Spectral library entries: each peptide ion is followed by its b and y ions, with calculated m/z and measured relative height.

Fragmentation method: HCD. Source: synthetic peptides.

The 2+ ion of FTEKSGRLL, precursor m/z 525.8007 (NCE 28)
#1 132.102 2 "y1"
#2 245.186 2 "y2"
#3 249.123 26 "b2"
#4 337.221 15 "y6^2"
#5 378.166 6 "b3"
#6 401.743 31 "y7^2"
#7 403.711 9 "b7^2"
#8 452.267 83 "y8^2"
#9 458.309 23 "y4"
#10 460.253 12 "b8^2"
#11 506.261 5 "b4"
#12 545.341 100 "y5"
#13 593.293 6 "b5"
#14 673.436 58 "y6"
#15 802.478 60 "y7"
#16 806.416 1 "b7"
#17 903.526 9 "y8"

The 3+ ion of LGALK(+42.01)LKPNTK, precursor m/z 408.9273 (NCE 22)
#1 147.113 3 "y1"
#2 171.113 5 "b2"
#3 242.150 2 "b3"
#4 355.234 1 "b4"
#5 435.774 4 "y7^2"
#6 459.256 4 "y4"
#7 492.316 8 "y8^2"
#8 525.340 2 "b5"
#9 527.835 22 "y9^2"
#10 556.345 100 "y10^2"
#11 587.351 2 "y5"
#12 700.435 3 "y6"
#13 870.541 1 "y7"

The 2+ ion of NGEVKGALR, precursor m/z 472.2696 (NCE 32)
#1 172.072 41 "b2"
#2 175.119 33 "y1"
#3 272.682 9 "y5^2"
#4 288.203 5 "y2"
#5 301.114 65 "b3"
#6 322.216 20 "y6^2"
#7 359.240 9 "y3"
#8 386.737 7 "y7^2"
#9 400.183 6 "b4"
#10 415.248 47 "y8^2"
#11 416.262 100 "y4"
#12 544.357 89 "y5"
#13 643.425 73 "y6"
#14 769.420 3 "b8"
#15 772.468 17 "y7"
#16 829.489 10 "y8"

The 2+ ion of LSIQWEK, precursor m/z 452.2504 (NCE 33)
#1 147.113 17 "y1"
#2 201.123 34 "b2"
#3 276.155 14 "y2"
#4 352.192 3 "y5^2"
#5 462.235 62 "y3"
#6 590.293 33 "y4"
#7 703.377 46 "y5"
#8 790.409 100 "y6"

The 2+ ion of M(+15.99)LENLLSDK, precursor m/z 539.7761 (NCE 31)
#1 147.113 13 "y1"
#2 261.127 29 "b2"
#3 262.140 14 "y2"
#4 349.172 52 "y3"
#5 390.169 13 "b3"
#6 462.256 31 "y4"
#7 504.212 5 "b4"
#8 575.340 13 "y5"
#9 617.296 12 "b5"
#10 689.383 45 "y6"
#11 730.380 2 "b6"
#12 818.425 100 "y7"
#13 931.509 25 "y8"

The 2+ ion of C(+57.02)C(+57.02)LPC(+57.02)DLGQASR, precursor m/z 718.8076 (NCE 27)
#1 262.151 2 "y2"
#2 321.069 36 "b2"
#3 333.188 2 "y3"
#4 434.153 27 "b3"
#5 502.235 13 "y9^2"
#6 518.268 7 "y5"
#7 558.777 7 "y10^2"
#8 631.352 6 "y6"
#9 746.379 4 "y7"
#10 906.410 4 "y8"
#11 1003.463 100 "y9"
#12 1116.547 15 "y10"

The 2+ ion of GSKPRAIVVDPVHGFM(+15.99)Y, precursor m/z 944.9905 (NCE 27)
#1 329.117 7 "y2"
#2 476.185 5 "y3"
#3 526.310 2 "b5"
#4 533.206 4 "y4"
#5 610.362 2 "b12^2"
#6 670.265 34 "y5"
#7 678.891 27 "b13^2"
#8 707.402 22 "b14^2"
#9 710.431 5 "b7"
#10 780.936 33 "b15^2"
#11 808.916 7 "y14^2"
#12 809.499 4 "b8"
#13 854.454 36 "b16^2"
#14 866.387 49 "y7"
#15 908.568 10 "b9"
#16 981.413 7 "y8"
#17 1023.595 100 "b10"
#18 1219.716 32 "b12"
#19 1356.775 13 "b13"

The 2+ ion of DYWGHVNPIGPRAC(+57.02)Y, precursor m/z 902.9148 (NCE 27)
#1 182.081 1 "y1"
#2 279.098 6 "b2"
#3 342.112 4 "y2"
#4 413.149 2 "y3"
#5 465.177 4 "b3"
#6 522.198 9 "b4"
#7 569.250 1 "y4"
#8 642.319 42 "y11^2"
#9 659.257 55 "b5"
#10 666.303 21 "y5"
#11 670.830 37 "y12^2"
#12 696.844 5 "b12^2"
#13 723.324 57 "y6"
#14 732.363 8 "b13^2"
#15 758.326 60 "b6"
#16 763.870 52 "y13^2"
#17 812.378 19 "b14^2"
#18 836.408 8 "y7"
#19 845.401 37 "y14^2"
#20 872.369 52 "b7"
#21 933.461 100 "y8"
#22 969.421 4 "b8"
#23 1047.504 97 "y9"
#24 1082.505 18 "b9"
#25 1139.527 7 "b10"
#26 1146.572 41 "y10"
#27 1283.631 9 "y11"
#28 1340.653 14 "y12"

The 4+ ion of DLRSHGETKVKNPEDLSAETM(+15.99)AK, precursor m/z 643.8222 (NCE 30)
#1 147.113 16 "y1"
#2 218.150 9 "y2"
#3 305.159 9 "b5^2"
#4 333.670 9 "b6^2"
#5 365.185 9 "y3"
#6 377.176 6 "y7^2"
#7 385.219 3 "b3"
#8 398.191 28 "b7^2"
#9 448.715 6 "b8^2"
#10 455.913 6 "b12^3"
#11 466.233 19 "y4"
#12 488.264 12 "b13^3"
#13 512.762 22 "b9^2"
#14 531.278 100 "b14^3"
#15 562.296 12 "b10^2"
#16 569.620 97 "b15^3"
#17 593.305 6 "y16^3"
#18 595.276 41 "y5"
#19 604.279 16 "y11^2"
#20 607.315 59 "b16^3"
#21 609.310 16 "b5"
#22 626.344 12 "b11^2"
#23 636.325 25 "b17^3"
#24 660.004 6 "b18^3"
#25 666.313 59 "y6"
#26 683.365 28 "b12^2"
#27 736.701 3 "b20^3"
#28 753.345 91 "y7"
#29 774.882 6 "y14^2"
#30 795.374 22 "b7"
#31 796.413 28 "b14^2"
#32 853.926 28 "b15^2"
#33 866.429 19 "y8"
#34 889.454 6 "y16^2"
#35 896.422 6 "b8"
#36 910.469 16 "b16^2"
#37 953.975 9 "y17^2"
#38 981.456 31 "y9"
#39 982.486 12 "y18^2"
#40 1207.551 3 "y11"

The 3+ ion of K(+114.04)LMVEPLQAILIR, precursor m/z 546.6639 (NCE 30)
#1 175.119 14 "y1"
#2 288.203 11 "y2"
#3 356.229 6 "b2"
#4 358.194 8 "b5^2"
#5 401.287 24 "y3"
#6 406.720 17 "b6^2"
#7 462.305 19 "y8^2"
#8 487.270 10 "b3"
#9 514.371 35 "y4"
#10 585.408 82 "y5"
#11 713.467 84 "y6"
#12 715.381 100 "b5"
#13 812.433 11 "b6"
#14 923.604 9 "y8"
#15 925.518 22 "b7"

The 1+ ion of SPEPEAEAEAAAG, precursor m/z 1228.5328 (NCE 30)
#1 314.135 44 "b3"
#2 540.230 58 "b5"
#3 611.267 90 "b6"
#4 740.310 88 "b7"
#5 811.347 36 "b8"
#6 915.405 23 "y10"
#7 940.389 100 "b9"
#8 1011.427 90 "b10"
#9 1082.464 64 "b11"
#10 1153.501 31 "b12"